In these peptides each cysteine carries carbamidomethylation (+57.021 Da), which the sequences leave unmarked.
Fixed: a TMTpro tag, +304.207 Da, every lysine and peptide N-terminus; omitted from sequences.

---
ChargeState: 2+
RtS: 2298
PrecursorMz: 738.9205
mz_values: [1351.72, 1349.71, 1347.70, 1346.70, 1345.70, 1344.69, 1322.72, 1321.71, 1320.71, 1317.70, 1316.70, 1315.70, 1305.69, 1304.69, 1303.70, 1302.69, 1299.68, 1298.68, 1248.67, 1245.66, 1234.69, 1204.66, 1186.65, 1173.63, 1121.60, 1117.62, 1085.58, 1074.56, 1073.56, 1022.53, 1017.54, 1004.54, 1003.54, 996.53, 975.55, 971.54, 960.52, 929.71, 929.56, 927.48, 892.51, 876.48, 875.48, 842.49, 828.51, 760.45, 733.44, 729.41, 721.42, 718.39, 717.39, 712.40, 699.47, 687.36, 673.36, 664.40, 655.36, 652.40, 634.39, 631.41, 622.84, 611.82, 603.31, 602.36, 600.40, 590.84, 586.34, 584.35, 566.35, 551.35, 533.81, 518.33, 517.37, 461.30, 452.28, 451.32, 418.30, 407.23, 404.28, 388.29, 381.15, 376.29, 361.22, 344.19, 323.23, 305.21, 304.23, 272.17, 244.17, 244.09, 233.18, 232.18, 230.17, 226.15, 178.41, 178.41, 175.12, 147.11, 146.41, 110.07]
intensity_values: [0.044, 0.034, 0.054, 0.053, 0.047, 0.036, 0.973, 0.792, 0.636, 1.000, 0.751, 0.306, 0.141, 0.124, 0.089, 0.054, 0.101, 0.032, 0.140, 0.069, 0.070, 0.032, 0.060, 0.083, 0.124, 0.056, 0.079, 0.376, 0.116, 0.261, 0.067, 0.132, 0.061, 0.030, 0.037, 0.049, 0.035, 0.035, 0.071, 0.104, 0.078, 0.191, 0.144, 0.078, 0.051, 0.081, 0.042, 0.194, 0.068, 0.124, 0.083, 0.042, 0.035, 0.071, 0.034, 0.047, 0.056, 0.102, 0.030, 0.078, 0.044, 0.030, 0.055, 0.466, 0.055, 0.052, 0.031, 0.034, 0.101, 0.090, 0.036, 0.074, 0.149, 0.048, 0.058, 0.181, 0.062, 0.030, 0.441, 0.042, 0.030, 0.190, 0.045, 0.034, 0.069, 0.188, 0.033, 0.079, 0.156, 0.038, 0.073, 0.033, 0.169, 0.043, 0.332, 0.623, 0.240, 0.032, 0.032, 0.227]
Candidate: VGGLEDQLSVR
Probability correct: 99%
Could also be: none close
Modifications: only the fixed ones
Formula: C57[13C]7H110N16[15N]2O21
Explained intensity: 17%
Backbone bonds with an ion: 9 of 10
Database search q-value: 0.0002
Protein: Cytokine receptor-like factor 1 (CRLF1, O75462)
Species: Homo sapiens
Precursor neutral mass: 1475.826 Da
Annotation:
175.12 y1+
305.21 whole tag
344.19 y3-NH3+
361.22 y3+
376.29 a1+
404.28 b1+
461.30 b2+
518.33 b3+
584.35 y5-H2O+
602.36 y5+
631.41 b4+
717.39 y6+
760.45 b5+
875.48 b6+
975.55 a7+
1003.54 b7+
1073.56 y10+

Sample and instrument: Sample origin: Homo sapiens. Experimental condition: strain: HCT116; material: cell lysate; extract: soluble fraction after 48-58 °C heat gradient; multiplexed treatments: water control, O-acetyl-ADP-ribose, ADP-ribose, nicotinamide, NAD, AMP (1 mM each). The digesting enzyme was trypsin. Recorded with HCD fragmentation (instrument: Orbitrap Fusion Lumos).